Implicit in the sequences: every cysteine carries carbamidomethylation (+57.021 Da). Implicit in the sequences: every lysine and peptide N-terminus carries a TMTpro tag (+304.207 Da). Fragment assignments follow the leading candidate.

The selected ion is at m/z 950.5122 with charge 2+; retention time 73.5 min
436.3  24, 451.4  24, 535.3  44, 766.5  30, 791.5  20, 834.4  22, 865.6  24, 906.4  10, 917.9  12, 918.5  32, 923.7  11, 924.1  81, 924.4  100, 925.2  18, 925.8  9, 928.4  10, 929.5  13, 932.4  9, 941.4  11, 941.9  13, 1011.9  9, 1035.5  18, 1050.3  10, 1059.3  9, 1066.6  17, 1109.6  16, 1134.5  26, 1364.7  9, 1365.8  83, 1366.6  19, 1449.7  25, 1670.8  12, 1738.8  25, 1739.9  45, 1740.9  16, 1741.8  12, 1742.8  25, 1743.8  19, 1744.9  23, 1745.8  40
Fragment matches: y1 +K at 451.4, y4 +MAL at 766.5, y7 +QGD at 1066.6, y10 +PSD at 1365.8, b1 +M at 436.3, b2 +V at 535.3, b5 +PSD at 834.4, b8 +QGD at 1134.5, b11 +MAL at 1449.7, precursor-H2O++ at 941.4, y10 isotope at 1366.6
ID: MVPSDQGDMALK [moderate]
Precursor neutral mass: 1899.010 Da

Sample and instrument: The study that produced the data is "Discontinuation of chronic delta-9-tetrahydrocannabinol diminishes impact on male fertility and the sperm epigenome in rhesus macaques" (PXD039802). Source organism: Macaca mulatta. For digestion, trypsin was used. Instrument of acquisition: Orbitrap Fusion. Fragments were measured at unit resolution, so match them within 0.5 m/z.